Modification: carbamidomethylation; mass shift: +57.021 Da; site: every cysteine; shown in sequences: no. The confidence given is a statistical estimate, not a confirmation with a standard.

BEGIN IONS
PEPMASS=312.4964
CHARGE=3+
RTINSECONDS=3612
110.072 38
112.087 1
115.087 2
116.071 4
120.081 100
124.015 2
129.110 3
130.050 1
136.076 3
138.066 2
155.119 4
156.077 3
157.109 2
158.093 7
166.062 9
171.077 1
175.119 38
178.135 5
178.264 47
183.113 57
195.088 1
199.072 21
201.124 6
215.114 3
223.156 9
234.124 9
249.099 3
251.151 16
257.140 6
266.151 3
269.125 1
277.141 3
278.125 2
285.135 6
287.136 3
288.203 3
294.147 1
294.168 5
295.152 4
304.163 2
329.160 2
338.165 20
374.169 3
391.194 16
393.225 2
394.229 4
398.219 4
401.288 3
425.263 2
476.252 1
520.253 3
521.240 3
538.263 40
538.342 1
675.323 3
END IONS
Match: FLHFSER
Confidence: 99%
Elemental formula: C44H62N12O11
Theoretical neutral mass: 934.4661 Da
Precursor mass error: +1.4 ppm
Protein match: Hypothetical conserved protein (RHE_PE00436, Q2JZW9)
Location: 162-168
Taxon: Rhizobium etli
Residues the ladder does not order: F1-L2
Peak assignments:
175.12: y1
304.16: y2
391.19: y3
538.26: y4
675.32: y5
338.17: y5²⁺
398.22: b3
157.11: y1-H2O
158.09: y1-NH3
287.14: y2-NH3
374.17: y3-NH3
520.25: y4-H2O
521.24: y4-NH3
329.16: y5-H2O²⁺
223.16: int. LH-CO
251.15: int. LH
257.14: int. HF-CO
285.14: int. HF
110.07: immonium H
112.09: immonium R-NH3
120.08: immonium F

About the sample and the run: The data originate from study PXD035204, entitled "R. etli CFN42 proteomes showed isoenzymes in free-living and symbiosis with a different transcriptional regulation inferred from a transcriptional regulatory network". organism=Rhizobium etli CFN 42. The sample: strain: CFN42; material: free-living cells; setting: free-living culture; time: 6 h growth; medium: minimal medium with ammonium chloride and succinate. The digest was prepared with trypsin. The measurements used LTQ as the mass spectrometer and HCD for fragmentation.